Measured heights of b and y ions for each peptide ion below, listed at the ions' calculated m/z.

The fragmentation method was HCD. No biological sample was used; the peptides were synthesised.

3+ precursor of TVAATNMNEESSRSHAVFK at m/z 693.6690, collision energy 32
147.113, 5 <y1+> / 201.123, 50 <b2+>
272.160, 18 <b3+> / 294.181, 13 <y2+>
343.198, 4 <b4+> / 393.250, 6 <y3+>
464.287, 5 <y4+> / 638.818, 3 <y11++>
695.839, 8 <y12++> / 761.359, 11 <y13++>
818.381, 15 <y14++> / 868.905, 28 <y15++>
904.423, 27 <y16++> / 939.942, 100 <y17++>
989.476, 1 <y18++> / 1018.543, 2 <y9+>
1147.585, 4 <y10+> / 1391.622, 1 <b13+>

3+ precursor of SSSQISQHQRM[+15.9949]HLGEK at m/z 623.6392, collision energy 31
147.113, 16 <y1+> / 175.071, 35 <b2+>
333.177, 17 <y3+> / 390.162, 13 <b4+>
446.261, 7 <y4+> / 503.246, 5 <b5+>
576.291, 12 <y9++> / 640.320, 10 <y10++>
683.836, 100 <y11++> / 712.328, 5 <b12++>
740.378, 88 <y12++> / 804.407, 29 <y13++>
847.923, 83 <y14++> / 861.902, 13 <b15++>
891.439, 10 <y15++>

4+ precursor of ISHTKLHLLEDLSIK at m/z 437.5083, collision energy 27
147.113, 42 <y1+> / 174.118, 3 <y3++>
201.123, 15 <b2+> / 230.660, 5 <y4++>
260.197, 18 <y2+> / 338.182, 4 <b3+>
347.229, 62 <y3+> / 348.550, 3 <b9+++>
352.695, 7 <y6++> / 391.564, 7 <b10+++>
409.237, 20 <y7++> / 429.907, 11 <b11+++>
439.230, 2 <b4+> / 460.313, 16 <y4+>
465.780, 27 <y8++> / 516.303, 7 <y13+++>
522.322, 14 <b9++> / 534.308, 4 <y9++>
545.314, 100 <y14+++> / 567.325, 3 <b5+>
575.340, 14 <y5+> / 586.843, 12 <b10++>
644.356, 96 <b11++> / 700.898, 9 <b12++>
704.383, 21 <y6+> / 705.422, 10 <y12++>
744.414, 3 <b13++> / 817.468, 13 <y7+>
930.552, 3 <y8+>

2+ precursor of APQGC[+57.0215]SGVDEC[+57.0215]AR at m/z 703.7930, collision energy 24
169.097, 10 <b2+> / 514.208, 10 <b5+>
535.229, 20 <y4+> / 619.748, 30 <y11++>
650.256, 20 <y5+> / 668.274, 100 <y12++>
806.346, 20 <y7+> / 872.357, 10 <b9+>
893.378, 20 <y8+> / 1053.409, 10 <y9+>
1110.430, 40 <y10+> / 1238.489, 20 <y11+>

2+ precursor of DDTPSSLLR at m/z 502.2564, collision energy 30
175.119, 10 <y1+> / 231.061, 31 <b2+>
288.203, 5 <y2+> / 332.109, 8 <b3+>
336.706, 53 <y6++> / 387.229, 9 <y7++>
401.287, 4 <y3+> / 488.319, 12 <y4+>
575.351, 27 <y5+> / 672.404, 100 <y6+>
773.452, 10 <y7+>

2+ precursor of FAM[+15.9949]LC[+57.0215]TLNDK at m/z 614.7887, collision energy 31
147.113, 10 <y1+> / 219.113, 38 <b2+>
262.140, 17 <y2+> / 366.148, 53 <b3+>
376.183, 34 <y3+> / 432.218, 1 <y7++>
479.232, 5 <b4+> / 489.267, 19 <y4+>
505.736, 24 <y8++> / 541.254, 7 <y9++>
590.314, 36 <y5+> / 750.345, 94 <y6+>
863.429, 100 <y7+> / 1010.465, 40 <y8+>
1081.502, 14 <y9+>

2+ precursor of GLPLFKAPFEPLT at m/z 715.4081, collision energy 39
120.066, 13 <y1+> / 171.113, 14 <b2+>
233.150, 40 <y2+> / 268.166, 44 <b3+>
330.202, 100 <y3+> / 381.250, 11 <b4+>
451.753, 14 <y8++> / 459.245, 5 <y4+>
528.318, 9 <b5+> / 656.413, 1 <b6+>
703.366, 15 <y6+> / 727.450, 19 <b7+>
774.403, 6 <y7+> / 824.503, 1 <b8+>
902.498, 12 <y8+> / 1049.567, 5 <y9+>
1100.614, 9 <b10+> / 1162.651, 1 <y10+>

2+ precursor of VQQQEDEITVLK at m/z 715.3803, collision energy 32
147.113, 27 <y1+> / 228.134, 100 <b2+>
260.197, 48 <y2+> / 356.193, 19 <b3+>
359.265, 21 <y3+> / 460.313, 55 <y4+>
484.251, 4 <b4+> / 537.787, 1 <y9++>
573.397, 20 <y5+> / 601.817, 3 <y10++>
665.846, 2 <y11++> / 702.440, 22 <y6+>
728.321, 1 <b6+> / 817.467, 34 <y7+>
857.364, 3 <b7+> / 946.509, 44 <y8+>
970.448, 1 <b8+> / 1074.568, 32 <y9+>
1202.626, 44 <y10+>

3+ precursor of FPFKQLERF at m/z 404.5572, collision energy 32
166.086, 27 <y1+> / 245.128, 25 <b2+>
282.661, 2 <y4++> / 322.187, 16 <y2+>
410.737, 35 <y6++> / 451.230, 26 <y3+>
484.272, 34 <y7++> / 520.292, 3 <b4+>
532.798, 36 <y8++> / 564.314, 78 <y4+>
692.373, 100 <y5+> / 820.468, 75 <y6+>
967.536, 42 <y7+>

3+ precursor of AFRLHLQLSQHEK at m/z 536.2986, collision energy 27
147.113, 25 <y1+> / 207.111, 2 <y3++>
276.155, 19 <y2+> / 313.182, 29 <b5++>
314.656, 3 <y5++> / 369.724, 33 <b6++>
371.198, 3 <y6++> / 375.214, 4 <b3+>
413.214, 9 <y3+> / 433.753, 100 <b7++>
435.227, 10 <y7++> / 490.295, 27 <b8++>
491.769, 41 <y8++> / 533.811, 8 <b9++>
541.273, 6 <y4+> / 597.841, 16 <b10++>
616.841, 3 <y10++> / 625.357, 75 <b5+>
628.305, 42 <y5+> / 666.370, 17 <b11++>
694.891, 8 <y11++> / 730.891, 31 <b12++>
738.441, 22 <b6+> / 741.389, 56 <y6+>
768.426, 4 <y12++> / 866.500, 5 <b7+>
869.448, 27 <y7+> / 982.532, 5 <y8+>
1194.674, 8 <b10+>

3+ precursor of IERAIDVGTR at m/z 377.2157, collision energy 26
175.119, 9 <y1+> / 200.121, 3 <b3++>
216.632, 2 <y4++> / 235.640, 4 <b4++>
243.134, 2 <b2+> / 276.167, 5 <y2+>
333.188, 72 <y3+> / 349.695, 11 <b6++>
399.235, 6 <b3+> / 432.257, 41 <y4+>
444.257, 22 <y8++> / 470.272, 15 <b4+>
508.778, 100 <y9++> / 547.283, 30 <y5+>
583.356, 8 <b5+> / 660.367, 1 <y6+>
698.383, 51 <b6+> / 731.405, 2 <y7+>